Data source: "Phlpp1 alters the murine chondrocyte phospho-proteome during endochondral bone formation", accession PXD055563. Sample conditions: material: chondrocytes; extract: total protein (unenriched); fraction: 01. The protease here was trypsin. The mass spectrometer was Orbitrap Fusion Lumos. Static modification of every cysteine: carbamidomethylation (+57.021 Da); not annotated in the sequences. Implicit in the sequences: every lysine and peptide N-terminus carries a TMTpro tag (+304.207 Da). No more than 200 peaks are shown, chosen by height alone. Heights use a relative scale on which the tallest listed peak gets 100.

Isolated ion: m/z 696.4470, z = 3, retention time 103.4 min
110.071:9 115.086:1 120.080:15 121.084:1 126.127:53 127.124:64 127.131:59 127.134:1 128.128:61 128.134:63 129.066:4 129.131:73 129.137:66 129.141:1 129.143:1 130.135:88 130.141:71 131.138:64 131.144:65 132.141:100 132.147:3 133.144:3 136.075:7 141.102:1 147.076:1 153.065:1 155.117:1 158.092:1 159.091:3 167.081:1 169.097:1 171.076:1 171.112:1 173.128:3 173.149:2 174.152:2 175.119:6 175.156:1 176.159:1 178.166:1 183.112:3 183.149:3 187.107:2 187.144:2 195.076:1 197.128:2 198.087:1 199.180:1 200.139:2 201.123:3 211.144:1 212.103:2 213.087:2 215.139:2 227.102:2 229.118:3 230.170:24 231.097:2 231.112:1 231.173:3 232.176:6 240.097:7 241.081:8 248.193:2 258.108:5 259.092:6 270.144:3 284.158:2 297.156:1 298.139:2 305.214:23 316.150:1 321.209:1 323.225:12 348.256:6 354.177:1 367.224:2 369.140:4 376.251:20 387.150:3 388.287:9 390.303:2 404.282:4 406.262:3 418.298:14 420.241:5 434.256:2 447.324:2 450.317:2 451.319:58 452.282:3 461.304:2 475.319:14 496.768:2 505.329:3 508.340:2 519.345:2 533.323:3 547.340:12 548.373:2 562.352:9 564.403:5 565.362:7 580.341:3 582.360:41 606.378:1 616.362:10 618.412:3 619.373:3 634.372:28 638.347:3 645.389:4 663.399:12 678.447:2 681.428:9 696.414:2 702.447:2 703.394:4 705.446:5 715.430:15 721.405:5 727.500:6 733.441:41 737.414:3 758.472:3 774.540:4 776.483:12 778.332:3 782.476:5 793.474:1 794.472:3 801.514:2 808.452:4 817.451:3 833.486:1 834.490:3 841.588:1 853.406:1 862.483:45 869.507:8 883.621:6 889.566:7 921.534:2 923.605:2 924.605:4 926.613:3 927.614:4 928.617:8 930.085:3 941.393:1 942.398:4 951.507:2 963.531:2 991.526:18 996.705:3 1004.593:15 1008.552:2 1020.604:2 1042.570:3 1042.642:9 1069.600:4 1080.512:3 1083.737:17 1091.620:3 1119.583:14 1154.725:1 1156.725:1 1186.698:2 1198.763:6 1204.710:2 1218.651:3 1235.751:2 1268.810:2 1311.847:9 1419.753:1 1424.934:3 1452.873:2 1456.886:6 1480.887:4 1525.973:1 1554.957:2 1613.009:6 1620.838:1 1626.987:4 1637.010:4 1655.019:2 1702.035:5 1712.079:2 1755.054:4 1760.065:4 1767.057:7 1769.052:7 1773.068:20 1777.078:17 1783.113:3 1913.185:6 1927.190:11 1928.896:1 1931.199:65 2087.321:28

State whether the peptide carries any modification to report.
None to report.

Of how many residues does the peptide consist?
11 amino acid residues.

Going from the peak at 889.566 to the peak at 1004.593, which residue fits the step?
Difference 115.027, in line with aspartate (D) (residue mass 115.027).

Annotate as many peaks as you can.
m/z 451.319: y1
m/z 883.621: y2
m/z 996.705: y3
m/z 1083.737: y4
m/z 1198.763: y5
m/z 1311.847: y6
m/z 1424.934: y7
m/z 1525.973: y8
m/z 1613.009: y9
m/z 1712.079: y10
m/z 376.251: b1
m/z 475.319: b2
m/z 562.352: b3
m/z 663.399: b4
m/z 776.483: b5
m/z 889.566: b6
m/z 1004.593: b7
m/z 1091.620: b8
m/z 1204.710: b9
m/z 1637.010: b10
m/z 645.389: b4-H2O
m/z 758.472: b5-H2O
m/z 1186.698: b9-H2O
m/z 348.256: a1
m/z 447.324: a2
m/z 2087.321: prec
m/z 298.139: int(IDS-H2O)
m/z 316.150: int(IDS)
m/z 305.214: intact tag
m/z 126.127: reporter ion
m/z 127.124: reporter ion
m/z 127.131: reporter ion
m/z 127.134: reporter ion
m/z 128.128: reporter ion
m/z 128.134: reporter ion
m/z 129.131: reporter ion
m/z 129.137: reporter ion
m/z 129.141: reporter ion
m/z 129.143: reporter ion
m/z 130.135: reporter ion
m/z 130.141: reporter ion
m/z 131.138: reporter ion
m/z 131.144: reporter ion
m/z 132.141: reporter ion
m/z 132.147: reporter ion
m/z 133.144: reporter ion

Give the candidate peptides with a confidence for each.
AVSTLIDSLKK
Confidence: confident
Likely also present: LESVEEQVSTVMK, 3+, precursor 696.39. Ions: b2 547.340, y2 582.360, b3 634.372, y3 681.428, b4 733.441, y4 782.476, b5 862.483, y5 869.507, b6 991.526, b7 1119.583, b8 1218.651